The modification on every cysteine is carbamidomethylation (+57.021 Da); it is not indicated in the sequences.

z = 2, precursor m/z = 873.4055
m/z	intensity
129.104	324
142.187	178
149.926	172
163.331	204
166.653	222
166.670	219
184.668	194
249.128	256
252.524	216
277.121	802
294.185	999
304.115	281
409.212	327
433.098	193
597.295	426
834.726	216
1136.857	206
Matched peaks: nothing assigned
Putative peptide: unknown

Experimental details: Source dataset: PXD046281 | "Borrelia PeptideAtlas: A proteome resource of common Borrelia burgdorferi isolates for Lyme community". This one is from Borreliella burgdorferi.